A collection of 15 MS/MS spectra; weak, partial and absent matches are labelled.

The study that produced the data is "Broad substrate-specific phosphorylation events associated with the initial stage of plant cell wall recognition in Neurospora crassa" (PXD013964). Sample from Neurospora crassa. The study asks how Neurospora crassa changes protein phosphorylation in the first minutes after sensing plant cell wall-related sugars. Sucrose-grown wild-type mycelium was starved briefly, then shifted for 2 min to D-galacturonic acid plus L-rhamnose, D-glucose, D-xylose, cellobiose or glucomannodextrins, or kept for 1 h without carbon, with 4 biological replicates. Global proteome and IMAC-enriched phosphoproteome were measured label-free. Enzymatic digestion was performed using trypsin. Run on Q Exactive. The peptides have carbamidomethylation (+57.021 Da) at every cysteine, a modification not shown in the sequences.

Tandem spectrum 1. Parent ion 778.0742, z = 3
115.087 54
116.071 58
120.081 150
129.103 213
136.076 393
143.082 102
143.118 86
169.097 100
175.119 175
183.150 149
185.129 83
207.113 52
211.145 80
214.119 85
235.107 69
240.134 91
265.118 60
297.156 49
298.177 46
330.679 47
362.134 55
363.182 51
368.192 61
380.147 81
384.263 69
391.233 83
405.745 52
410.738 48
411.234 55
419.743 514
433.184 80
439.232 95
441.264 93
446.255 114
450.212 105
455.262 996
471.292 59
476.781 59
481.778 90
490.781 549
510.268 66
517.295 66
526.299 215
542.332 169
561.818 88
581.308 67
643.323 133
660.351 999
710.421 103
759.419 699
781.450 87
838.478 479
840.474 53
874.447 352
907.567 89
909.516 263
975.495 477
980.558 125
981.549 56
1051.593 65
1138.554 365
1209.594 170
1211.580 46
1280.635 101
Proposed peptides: {"KALASAPAAGAAAAAYTDVPISGMR via the M+1 peak": 0.99}
Molecular formula: C101H167N29O32S | Bond coverage: 18 of 24 | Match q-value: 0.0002
Peaks accounted for: 115.087 [int. AA-CO] | 136.076 [Y immonium] | 143.082 [int. AA] | 169.097 [int. AP] | 175.119 [y_1] | 183.150 [int. PI-CO] | 185.129 [int. AL] | 207.113 [int. AY-CO] | 211.145 [int. PI] | 214.119 [int. AAA] | 235.107 [int. AY] | 240.134 [int. APA] | 265.118 [int. YT] | 297.156 [int. PAAG] | 298.177 [int. PIS] | 330.679 [y_6^2] | 362.134 [int. YTD-H2O] | 363.182 [y_3] | 368.192 [int. PAAGA] | 380.147 [int. YTD] | 384.263 [b_4] | 391.233 [b_9^2] | 410.738 [b_10-H2O^2] | 411.234 [b_10-NH3^2] | 419.743 [b_10^2] | 433.184 [y_4-NH3] | 439.232 [int. PAAGAA] | 446.255 [b_11-H2O^2] | 450.212 [y_4] | 455.262 [b_11^2] | 471.292 [b_5] | 481.778 [b_12-H2O^2] | 490.781 [b_12^2] | 517.295 [b_13-H2O^2] | 526.299 [b_13^2] | 542.332 [b_6] | 561.818 [b_14^2] | 643.323 [y_6-NH3] | 660.351 [y_6] | 710.421 [b_8] | 759.419 [y_7] | 838.478 [b_10] | 874.447 [y_8] | 909.516 [b_11] | 975.495 [y_9] | 980.558 [b_12] | 1051.593 [b_13] | 1138.554 [y_10] | 1209.594 [y_11] | 1280.635 [y_12]

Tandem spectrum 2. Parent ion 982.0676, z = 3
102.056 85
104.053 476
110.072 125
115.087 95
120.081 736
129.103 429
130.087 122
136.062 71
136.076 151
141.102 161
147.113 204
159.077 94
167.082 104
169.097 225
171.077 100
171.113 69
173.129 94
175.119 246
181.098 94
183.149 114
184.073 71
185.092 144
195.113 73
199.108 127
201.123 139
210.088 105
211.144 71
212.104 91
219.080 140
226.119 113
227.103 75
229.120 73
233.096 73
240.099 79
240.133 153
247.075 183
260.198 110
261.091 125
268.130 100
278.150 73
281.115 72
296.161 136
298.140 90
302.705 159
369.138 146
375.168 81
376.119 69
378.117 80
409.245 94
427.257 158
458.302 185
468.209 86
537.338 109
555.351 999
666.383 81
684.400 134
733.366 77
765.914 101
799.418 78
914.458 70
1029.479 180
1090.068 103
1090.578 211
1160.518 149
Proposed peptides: {"ASS(ph)FADKLTSGMMDMEMDDDEPPTLK via the M+2 peak": 0.35, "ASSFADKLTS(ph)GMMDMEMDDDEPPTLK via the M+2 peak": 0.25, "ASSFADKLT(ph)SGMMDMEMDDDEPPTLK via the M+2 peak": 0.25}
Peaks accounted for for the first candidate: 102.056 [E immonium] | 104.053 [M immonium] | 120.081 [F immonium] | 129.103 [y_1-H2O] | 130.087 [y_1-NH3] | 147.113 [y_1] | 159.077 [b_2] | 260.198 [y_2] | 278.150 [int. PPT-H2O] | 296.161 [int. PPT] | 375.168 [b_4-H3PO4] | 376.119 [int. DME] | 378.117 [int. MMD] | 409.245 [int. PPTL] | 458.302 [y_4] | 537.338 [y_5-H2O] | 555.351 [y_5] | 666.383 [y_6-H2O] | 684.400 [y_6] | 799.418 [y_7] | 914.458 [y_8] | 1029.479 [y_9] | 1160.518 [y_10]

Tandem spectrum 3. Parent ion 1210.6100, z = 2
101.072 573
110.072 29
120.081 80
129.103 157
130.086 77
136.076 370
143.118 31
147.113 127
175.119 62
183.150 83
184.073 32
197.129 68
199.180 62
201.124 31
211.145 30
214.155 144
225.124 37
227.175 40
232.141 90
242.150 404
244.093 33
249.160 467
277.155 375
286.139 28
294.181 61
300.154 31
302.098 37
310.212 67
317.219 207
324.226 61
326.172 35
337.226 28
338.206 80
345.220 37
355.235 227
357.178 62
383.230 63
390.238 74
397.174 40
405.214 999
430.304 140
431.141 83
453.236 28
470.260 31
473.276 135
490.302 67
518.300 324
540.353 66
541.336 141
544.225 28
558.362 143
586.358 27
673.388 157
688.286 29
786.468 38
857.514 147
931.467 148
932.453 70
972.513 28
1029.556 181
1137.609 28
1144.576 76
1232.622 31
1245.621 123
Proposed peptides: {"YLQLIDGEEITDGDALDQLGLK via the M+1 peak": 0.99}
Molecular formula: C106H171N25O39 | Bond coverage: 13 of 21 | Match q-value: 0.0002
Peaks accounted for: 101.072 [Q immonium] | 129.103 [y_1-H2O] | 130.086 [y_1-NH3] | 136.076 [Y immonium] | 147.113 [y_1] | 199.180 [int. LI-CO] | 214.155 [int. LQ-CO] | 227.175 [int. LI] | 242.150 [int. LQ] | 244.093 [int. DQ] | 249.160 [a_2] | 277.155 [b_2] | 286.139 [int. IDG] | 300.154 [int. DAL] | 302.098 [int. DGE] | 317.219 [y_3] | 355.235 [int. LQL] | 357.178 [int. LDQ] | 405.214 [b_3] | 430.304 [y_4] | 431.141 [int. DGEE] | 470.260 [int. QLID] | 490.302 [a_4] | 518.300 [b_4] | 541.336 [y_5-NH3] | 558.362 [y_5] | 673.388 [y_6] | 786.468 [y_7] | 857.514 [y_8] | 1029.556 [y_10] | 1144.576 [y_11] | 1245.621 [y_12]

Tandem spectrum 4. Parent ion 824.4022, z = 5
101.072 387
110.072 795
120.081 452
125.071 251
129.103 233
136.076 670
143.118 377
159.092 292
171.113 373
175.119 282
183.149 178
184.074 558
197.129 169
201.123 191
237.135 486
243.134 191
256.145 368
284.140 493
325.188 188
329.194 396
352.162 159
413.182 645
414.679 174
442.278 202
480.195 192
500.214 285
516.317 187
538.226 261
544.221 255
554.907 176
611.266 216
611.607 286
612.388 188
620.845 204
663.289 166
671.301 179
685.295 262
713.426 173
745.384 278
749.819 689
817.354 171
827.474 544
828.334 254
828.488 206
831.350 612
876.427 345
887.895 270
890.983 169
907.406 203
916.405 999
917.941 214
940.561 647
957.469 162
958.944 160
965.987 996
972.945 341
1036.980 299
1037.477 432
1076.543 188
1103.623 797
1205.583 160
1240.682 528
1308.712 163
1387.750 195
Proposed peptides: {"VHDADHLTNDNHEYLGLQIPWEMFHYLNTGLIGPR via the M+2 peak": 0.95}
Molecular formula: C186H271N51O54S | Bond coverage: 21 of 34 | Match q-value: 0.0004
Peaks accounted for: 101.072 [Q immonium] | 110.072 [H immonium] | 120.081 [F immonium] | 136.076 [Y immonium] | 143.118 [int. LG-CO] | 159.092 [W immonium] | 171.113 [int. LG] | 175.119 [y_1] | 237.135 [b_2] | 256.145 [int. PW-CO] | 284.140 [int. PW] | 329.194 [y_3] | 352.162 [b_3] | 413.182 [int. PWE] | 442.278 [y_4] | 500.214 [b_13^3] | 538.226 [b_5] | 544.221 [int. PWEM] | 611.266 [b_16^3] | 612.388 [y_6] | 620.845 [y_11^2] | 685.295 [b_12^2] | 713.426 [y_7] | 749.819 [b_13^2] | 827.474 [y_8] | 831.350 [b_14^2] | 887.895 [b_15^2] | 907.406 [b_16-H2O^2] | 916.405 [b_16^2] | 940.561 [y_9] | 957.469 [y_16-NH3^2] | 965.987 [y_16^2] | 972.945 [b_17^2] | 1036.980 [b_18^2] | 1037.477 [b_18^2+i] | 1103.623 [y_10] | 1240.682 [y_11] | 1387.750 [y_12]

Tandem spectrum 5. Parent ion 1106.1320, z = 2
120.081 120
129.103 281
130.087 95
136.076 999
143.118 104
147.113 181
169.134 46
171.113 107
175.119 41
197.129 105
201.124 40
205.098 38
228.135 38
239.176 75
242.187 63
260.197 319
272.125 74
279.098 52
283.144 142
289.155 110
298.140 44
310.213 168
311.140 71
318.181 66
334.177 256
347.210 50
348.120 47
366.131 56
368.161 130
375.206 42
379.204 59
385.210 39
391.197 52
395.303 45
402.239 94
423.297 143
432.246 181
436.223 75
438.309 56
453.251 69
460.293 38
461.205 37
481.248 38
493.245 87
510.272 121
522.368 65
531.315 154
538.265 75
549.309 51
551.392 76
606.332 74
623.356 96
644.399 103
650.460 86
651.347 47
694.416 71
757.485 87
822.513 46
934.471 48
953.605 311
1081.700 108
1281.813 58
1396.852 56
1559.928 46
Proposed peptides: {"GLYFGLYDSIKPVLLVGDLK via the M+1 peak": 0.99}
Molecular formula: C107H168N22O28 | Bond coverage: 15 of 19 | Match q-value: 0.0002
Peaks accounted for: 120.081 [F immonium] | 129.103 [y_1-H2O] | 130.087 [y_1-NH3] | 136.076 [Y immonium] | 143.118 [a_2] | 147.113 [y_1] | 169.134 [int. PV-CO] | 171.113 [b_2] | 197.129 [int. PV] | 201.124 [int. SI] | 205.098 [int. FG] | 242.187 [y_2-H2O] | 260.197 [y_2] | 272.125 [int. VGD] | 279.098 [int. YD] | 283.144 [int. YF-CO] | 310.213 [int. PVL] | 311.140 [int. YF] | 318.181 [int. FGL] | 334.177 [b_3] | 348.120 [int. YDS-H2O] | 366.131 [int. YDS] | 368.161 [int. YFG] | 385.210 [int. LVGD] | 423.297 [int. PVLL] | 432.246 [y_4] | 438.309 [int. IKPV] | 453.251 [a_4] | 481.248 [b_4] | 510.272 [a_5] | 522.368 [int. PVLLV] | 531.315 [y_5] | 538.265 [b_5] | 623.356 [a_6] | 644.399 [y_6] | 651.347 [b_6] | 757.485 [y_7] | 953.605 [y_9] | 1081.700 [y_10] | 1281.813 [y_12] | 1396.852 [y_13]

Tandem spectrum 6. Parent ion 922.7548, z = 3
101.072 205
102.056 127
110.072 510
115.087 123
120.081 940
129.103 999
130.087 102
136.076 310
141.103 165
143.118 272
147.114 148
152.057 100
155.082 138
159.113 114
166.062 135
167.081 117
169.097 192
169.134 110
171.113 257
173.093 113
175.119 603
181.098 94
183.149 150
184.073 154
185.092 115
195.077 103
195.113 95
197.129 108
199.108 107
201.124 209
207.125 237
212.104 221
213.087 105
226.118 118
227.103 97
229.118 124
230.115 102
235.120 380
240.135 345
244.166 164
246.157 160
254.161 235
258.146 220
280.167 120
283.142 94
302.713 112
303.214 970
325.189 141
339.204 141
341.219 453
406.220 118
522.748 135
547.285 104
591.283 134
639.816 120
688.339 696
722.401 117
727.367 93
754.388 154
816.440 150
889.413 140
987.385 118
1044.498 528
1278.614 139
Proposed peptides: {"GLSVFS(ph)KQSEDEVPHPGVEDEDKR via the M+2 peak": 0.50, "GLSVFSKQS(ph)EDEVPHPGVEDEDKR via the M+2 peak": 0.35, "GLS(ph)VFSKQSEDEVPHPGVEDEDKR via the M+2 peak": 0.05}
Peaks accounted for for the first candidate: 101.072 [Q immonium] | 102.056 [E immonium] | 110.072 [H immonium] | 120.081 [F immonium] | 143.118 [a_2] | 171.113 [b_2] | 175.119 [y_1] | 240.135 [b_3-H2O] | 258.146 [b_3] | 303.214 [y_2] | 339.204 [b_4-H2O] | 522.748 [y_9^2] | 547.285 [y_4] | 591.283 [y_10^2] | 639.816 [y_11^2] | 1044.498 [y_9] | 1278.614 [y_11]

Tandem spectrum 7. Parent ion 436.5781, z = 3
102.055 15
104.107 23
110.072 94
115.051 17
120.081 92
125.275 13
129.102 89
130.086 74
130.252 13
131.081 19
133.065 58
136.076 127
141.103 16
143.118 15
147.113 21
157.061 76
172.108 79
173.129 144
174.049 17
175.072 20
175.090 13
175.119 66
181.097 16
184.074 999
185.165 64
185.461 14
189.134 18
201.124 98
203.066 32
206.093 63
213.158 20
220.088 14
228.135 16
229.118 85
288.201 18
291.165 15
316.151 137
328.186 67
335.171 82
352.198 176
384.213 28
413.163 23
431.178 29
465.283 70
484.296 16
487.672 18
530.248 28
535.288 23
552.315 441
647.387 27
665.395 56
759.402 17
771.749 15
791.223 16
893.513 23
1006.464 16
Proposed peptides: {"SDLVDLLSLYR(me)": 0.90}
Molecular formula: C59H98N14O19 | Bond coverage: 9 of 10 | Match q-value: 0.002
Peaks accounted for: 136.076 [Y immonium] | 172.108 [y_1-NH3] | 175.072 [a_2] | 189.134 [y_1] | 203.066 [b_2] | 316.151 [b_3] | 328.186 [int. DLV] | 335.171 [y_2-NH3] | 352.198 [y_2] | 465.283 [y_3] | 530.248 [b_5] | 535.288 [y_4-NH3] | 552.315 [y_4] | 647.387 [y_5-H2O] | 665.395 [y_5] | 893.513 [y_7]

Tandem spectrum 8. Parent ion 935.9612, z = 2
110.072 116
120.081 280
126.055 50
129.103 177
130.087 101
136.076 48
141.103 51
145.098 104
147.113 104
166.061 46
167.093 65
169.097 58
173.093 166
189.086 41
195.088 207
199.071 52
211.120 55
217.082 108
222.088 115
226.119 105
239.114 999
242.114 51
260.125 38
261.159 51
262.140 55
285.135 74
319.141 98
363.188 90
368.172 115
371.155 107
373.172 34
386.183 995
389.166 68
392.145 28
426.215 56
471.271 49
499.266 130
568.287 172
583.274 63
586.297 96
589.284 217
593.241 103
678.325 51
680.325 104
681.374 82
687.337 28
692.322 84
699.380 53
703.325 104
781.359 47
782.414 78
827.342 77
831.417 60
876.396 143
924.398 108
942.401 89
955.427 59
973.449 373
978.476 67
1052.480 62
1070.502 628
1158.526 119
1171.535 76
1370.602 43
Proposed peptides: {"THFISLTPPPSVSDEDK via the M+1 peak": 0.99}
Molecular formula: C83H128N20O29 | Bond coverage: 11 of 16 | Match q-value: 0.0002
Peaks accounted for: 110.072 [H immonium] | 120.081 [F immonium] | 129.103 [y_1-H2O] | 130.087 [y_1-NH3] | 147.113 [y_1] | 211.120 [a_2] | 239.114 [b_2] | 261.159 [int. FI] | 262.140 [y_2] | 285.135 [int. HF] | 368.172 [b_3-H2O] | 373.172 [y_3-H2O] | 386.183 [b_3] | 389.166 [int. SVSD] | 471.271 [a_4] | 499.266 [b_4] | 568.287 [b_5-H2O] | 583.274 [int. PPSVSD] | 586.297 [b_5] | 593.241 [y_5] | 681.374 [b_6-H2O] | 699.380 [b_6] | 782.414 [b_7-H2O] | 876.396 [y_8] | 973.449 [y_9] | 1070.502 [y_10]

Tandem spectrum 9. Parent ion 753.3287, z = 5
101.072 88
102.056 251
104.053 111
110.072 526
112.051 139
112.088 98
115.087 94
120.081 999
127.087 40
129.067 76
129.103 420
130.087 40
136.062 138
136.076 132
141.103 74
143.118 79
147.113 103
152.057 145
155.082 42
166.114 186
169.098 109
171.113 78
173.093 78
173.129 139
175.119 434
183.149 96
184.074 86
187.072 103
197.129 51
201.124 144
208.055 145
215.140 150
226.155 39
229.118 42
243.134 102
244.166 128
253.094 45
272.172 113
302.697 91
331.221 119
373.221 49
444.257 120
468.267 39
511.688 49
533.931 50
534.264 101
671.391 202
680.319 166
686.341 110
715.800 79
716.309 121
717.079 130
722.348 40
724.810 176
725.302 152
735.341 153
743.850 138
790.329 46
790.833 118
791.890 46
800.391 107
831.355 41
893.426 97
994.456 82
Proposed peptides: {"ELLHDEQEMHDAMVEAGEIDS(ph)EEEREALDRR via the M+1 peak": 0.90}
Molecular formula: C149H238N45O63PS2 | Bond coverage: 6 of 30 | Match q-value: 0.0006
Peaks accounted for: 101.072 [Q immonium] | 102.056 [a_1] | 104.053 [M immonium] | 110.072 [H immonium] | 112.088 [R-NH3 immonium] | 166.114 [y_2^2] | 175.119 [y_1] | 215.140 [a_2] | 243.134 [b_2] | 331.221 [y_2] | 686.341 [y_11-H3PO4^2] | 715.800 [b_12-H2O^2] | 724.810 [b_12^2] | 743.850 [y_12-H3PO4^2] | 790.329 [b_13^2] | 790.833 [b_13^2+i] | 800.391 [y_13-H3PO4^2] | 831.355 [b_14-NH3^2] | 893.426 [y_15-H3PO4^2] | 994.456 [b_8]

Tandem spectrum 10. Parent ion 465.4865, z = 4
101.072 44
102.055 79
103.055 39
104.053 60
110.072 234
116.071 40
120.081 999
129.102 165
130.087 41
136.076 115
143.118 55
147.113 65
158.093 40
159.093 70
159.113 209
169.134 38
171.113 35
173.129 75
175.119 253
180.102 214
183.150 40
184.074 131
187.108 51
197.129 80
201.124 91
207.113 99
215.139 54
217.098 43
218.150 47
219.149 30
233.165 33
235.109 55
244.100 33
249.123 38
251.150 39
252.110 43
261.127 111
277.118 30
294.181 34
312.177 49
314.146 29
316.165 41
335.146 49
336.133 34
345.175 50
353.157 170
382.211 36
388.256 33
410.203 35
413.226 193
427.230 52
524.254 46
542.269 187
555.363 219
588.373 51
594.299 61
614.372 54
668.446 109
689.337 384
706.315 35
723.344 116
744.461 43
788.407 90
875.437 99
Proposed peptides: {"TNHIQELFSVFETHR via the M+1 peak": 0.99}
Molecular formula: C83H124N24O25 | Bond coverage: 10 of 14 | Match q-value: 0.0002
Peaks accounted for: 101.072 [Q immonium] | 102.055 [E immonium] | 110.072 [H immonium] | 120.081 [F immonium] | 158.093 [y_1-NH3] | 159.113 [int. SV-CO] | 175.119 [y_1] | 187.108 [int. SV] | 207.113 [int. FS-CO] | 217.098 [int. FS-H2O] | 235.109 [int. FS] | 249.123 [int. FE-CO] | 251.150 [int. HI] | 252.110 [int. NH] | 277.118 [int. FE] | 312.177 [y_2] | 335.146 [b_3-H2O] | 336.133 [b_3-NH3] | 345.175 [y_5^2] | 353.157 [b_3] | 410.203 [b_7-NH3^2] | 413.226 [y_3] | 524.254 [y_4-H2O] | 542.269 [y_4] | 594.299 [b_5] | 689.337 [y_5] | 706.315 [b_6-NH3] | 723.344 [b_6] | 788.407 [y_6] | 875.437 [y_7]

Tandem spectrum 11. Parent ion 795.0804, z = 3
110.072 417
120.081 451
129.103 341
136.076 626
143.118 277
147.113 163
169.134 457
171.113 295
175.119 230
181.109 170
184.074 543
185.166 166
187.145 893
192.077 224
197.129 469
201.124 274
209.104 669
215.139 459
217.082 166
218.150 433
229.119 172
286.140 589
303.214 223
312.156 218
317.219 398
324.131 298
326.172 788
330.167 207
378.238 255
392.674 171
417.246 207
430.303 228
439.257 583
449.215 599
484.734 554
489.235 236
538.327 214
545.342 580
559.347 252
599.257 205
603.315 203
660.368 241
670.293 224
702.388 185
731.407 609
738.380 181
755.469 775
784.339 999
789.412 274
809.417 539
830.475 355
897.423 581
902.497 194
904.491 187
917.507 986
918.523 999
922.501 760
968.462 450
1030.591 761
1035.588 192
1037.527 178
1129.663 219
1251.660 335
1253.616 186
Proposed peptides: {"AHDQFANIAVDAVLSVADLERK via the M+1 peak": 0.99}
Molecular formula: C104H168N30O34 | Bond coverage: 16 of 21 | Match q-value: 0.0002
Peaks accounted for: 110.072 [H immonium] | 120.081 [F immonium] | 129.103 [y_1-H2O] | 147.113 [y_1] | 181.109 [a_2] | 209.104 [b_2] | 286.140 [int. AVD] | 303.214 [y_2] | 324.131 [b_3] | 392.674 [b_7^2] | 449.215 [b_8^2] | 484.734 [b_9^2] | 545.342 [y_4] | 599.257 [b_5] | 660.368 [y_5] | 670.293 [b_6] | 731.407 [y_6] | 784.339 [b_7] | 830.475 [y_7] | 897.423 [b_8] | 917.507 [y_8] | 968.462 [b_9] | 1030.591 [y_9] | 1129.663 [y_10]

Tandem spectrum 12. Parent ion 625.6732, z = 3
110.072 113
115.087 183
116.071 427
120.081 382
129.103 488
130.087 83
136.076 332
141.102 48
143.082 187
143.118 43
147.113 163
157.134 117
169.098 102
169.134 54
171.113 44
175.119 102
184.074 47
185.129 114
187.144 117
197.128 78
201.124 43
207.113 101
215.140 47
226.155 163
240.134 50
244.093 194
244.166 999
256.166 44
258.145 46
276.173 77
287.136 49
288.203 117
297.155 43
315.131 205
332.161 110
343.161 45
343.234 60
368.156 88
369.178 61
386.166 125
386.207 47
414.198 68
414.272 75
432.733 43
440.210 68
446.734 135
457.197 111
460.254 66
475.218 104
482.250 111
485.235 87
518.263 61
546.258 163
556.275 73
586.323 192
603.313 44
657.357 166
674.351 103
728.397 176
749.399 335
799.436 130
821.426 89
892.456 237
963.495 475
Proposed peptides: {"AAFKPAYE(me)AIAAAGDAVPK": 0.90}
Molecular formula: C87H135N21O25 | Bond coverage: 12 of 18 | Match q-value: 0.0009
Peaks accounted for: 115.087 [a_2] | 120.081 [F immonium] | 129.103 [y_1-H2O] | 130.087 [y_1-NH3] | 136.076 [Y immonium] | 141.102 [int. PA-CO] | 143.082 [b_2] | 143.118 [int. AV-CO] | 147.113 [y_1] | 157.134 [int. AI-CO] | 169.098 [int. PA] | 169.134 [int. VP-CO] | 171.113 [int. AV] | 185.129 [int. AI] | 197.128 [int. VP] | 226.155 [y_2-H2O] | 244.093 [int. AGD] | 244.166 [y_2] | 256.166 [int. AIA] | 276.173 [int. FK] | 315.131 [int. AAGD] | 332.161 [int. PAY] | 343.161 [int. GDAV] | 343.234 [y_3] | 414.272 [y_4] | 446.734 [b_8^2] | 460.254 [int. KPAY] | 475.218 [int. PAYE(me)] | 482.250 [b_9^2] | 546.258 [int. PAYE(me)A] | 586.323 [y_6] | 657.357 [y_7] | 728.397 [y_8] | 749.399 [b_7] | 799.436 [y_9] | 892.456 [b_8] | 963.495 [b_9]

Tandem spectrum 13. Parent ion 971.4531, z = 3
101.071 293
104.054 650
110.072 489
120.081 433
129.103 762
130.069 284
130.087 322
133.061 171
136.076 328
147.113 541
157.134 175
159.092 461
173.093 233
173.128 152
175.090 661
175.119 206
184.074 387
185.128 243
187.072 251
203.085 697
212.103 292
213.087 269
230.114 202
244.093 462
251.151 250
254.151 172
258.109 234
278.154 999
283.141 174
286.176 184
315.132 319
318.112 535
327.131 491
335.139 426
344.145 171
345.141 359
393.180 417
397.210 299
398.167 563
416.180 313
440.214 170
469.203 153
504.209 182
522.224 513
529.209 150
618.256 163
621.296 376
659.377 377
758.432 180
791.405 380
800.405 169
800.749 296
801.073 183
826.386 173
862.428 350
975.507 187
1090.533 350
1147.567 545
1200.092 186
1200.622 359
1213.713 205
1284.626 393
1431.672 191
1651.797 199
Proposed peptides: {"MADQTALAEGASIGYFHGDIAGLVEDMK via the M+2 peak": 0.98}
Molecular formula: C126H196N32O43S2 | Bond coverage: 15 of 27 | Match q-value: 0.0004
Peaks accounted for: 101.071 [Q immonium] | 104.054 [M immonium] | 110.072 [H immonium] | 120.081 [F immonium] | 129.103 [y_1-H2O] | 130.087 [y_1-NH3] | 136.076 [Y immonium] | 147.113 [y_1] | 157.134 [int. AL-CO] | 173.093 [int. TA] | 175.090 [a_2] | 185.128 [int. AL] | 187.072 [int. AD] | 203.085 [b_2] | 212.103 [int. QT-H2O] | 230.114 [int. QT] | 244.093 [int. DQ] | 258.109 [int. AEG] | 278.154 [y_2] | 286.176 [int. TAL] | 315.132 [int. ADQ] | 318.112 [b_3] | 327.131 [int. DQT-H2O] | 344.145 [int. VED] | 345.141 [int. DQT] | 393.180 [y_3] | 416.180 [int. ADQT] | 504.209 [y_4-H2O] | 522.224 [y_4] | 529.209 [b_5-H2O] | 618.256 [b_6] | 621.296 [y_5] | 791.405 [y_7] | 826.386 [y_15^2] | 862.428 [y_8] | 975.507 [y_9] | 1090.533 [y_10] | 1147.567 [y_11] | 1284.626 [y_12] | 1651.797 [y_15]

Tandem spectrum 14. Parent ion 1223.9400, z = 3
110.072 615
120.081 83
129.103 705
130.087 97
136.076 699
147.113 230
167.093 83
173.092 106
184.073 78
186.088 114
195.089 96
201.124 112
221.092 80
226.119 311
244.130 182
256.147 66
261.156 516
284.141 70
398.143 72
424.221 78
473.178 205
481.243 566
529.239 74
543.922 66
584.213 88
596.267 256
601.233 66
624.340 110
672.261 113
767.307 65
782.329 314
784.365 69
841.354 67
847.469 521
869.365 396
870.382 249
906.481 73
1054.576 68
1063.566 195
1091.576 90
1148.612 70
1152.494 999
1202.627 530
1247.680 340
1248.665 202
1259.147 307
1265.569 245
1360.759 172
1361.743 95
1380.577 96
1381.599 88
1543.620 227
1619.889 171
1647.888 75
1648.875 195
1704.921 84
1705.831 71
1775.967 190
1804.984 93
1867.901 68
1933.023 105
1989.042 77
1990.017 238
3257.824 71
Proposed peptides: {"TAYELLRPFGVISSIGVQGHYDLPWSGEDGYNK via the M+1 peak": 0.99}
Molecular formula: C168H246N42O51 | Bond coverage: 19 of 32 | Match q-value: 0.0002
Peaks accounted for: 110.072 [H immonium] | 120.081 [F immonium] | 129.103 [y_1-H2O] | 130.087 [y_1-NH3] | 136.076 [Y immonium] | 147.113 [y_1] | 167.093 [int. GH-CO] | 173.092 [b_2] | 186.088 [int. QG] | 195.089 [int. GH] | 201.124 [int. IS] | 221.092 [int. GY] | 244.130 [y_2-NH3] | 261.156 [y_2] | 284.141 [int. PW] | 424.221 [y_3] | 473.178 [int. GHYD] | 481.243 [y_4] | 529.239 [int. HYDL] | 596.267 [y_5] | 624.340 [b_11^2] | 672.261 [int. PWSGED] | 782.329 [y_7] | 847.469 [b_7] | 869.365 [y_8] | 1054.576 [b_20-H2O^2] | 1063.566 [b_20^2] | 1091.576 [b_9] | 1148.612 [b_10] | 1152.494 [y_10] | 1202.627 [b_22^2] | 1247.680 [b_11] | 1259.147 [b_23^2] | 1265.569 [y_11] | 1360.759 [b_12] | 1647.888 [b_15] | 1704.921 [b_16] | 1989.042 [b_19]

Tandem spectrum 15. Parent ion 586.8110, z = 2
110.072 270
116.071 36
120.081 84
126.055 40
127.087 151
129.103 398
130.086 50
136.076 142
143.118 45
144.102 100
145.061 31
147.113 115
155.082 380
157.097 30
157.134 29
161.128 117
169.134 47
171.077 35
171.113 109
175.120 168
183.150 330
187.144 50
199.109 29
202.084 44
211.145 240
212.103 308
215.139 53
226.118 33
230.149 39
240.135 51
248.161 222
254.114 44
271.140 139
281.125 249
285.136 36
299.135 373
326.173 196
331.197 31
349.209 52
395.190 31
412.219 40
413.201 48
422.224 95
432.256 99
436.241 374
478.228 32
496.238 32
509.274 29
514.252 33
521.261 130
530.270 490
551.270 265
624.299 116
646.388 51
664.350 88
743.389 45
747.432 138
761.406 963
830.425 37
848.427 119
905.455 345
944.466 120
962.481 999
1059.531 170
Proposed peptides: no confident match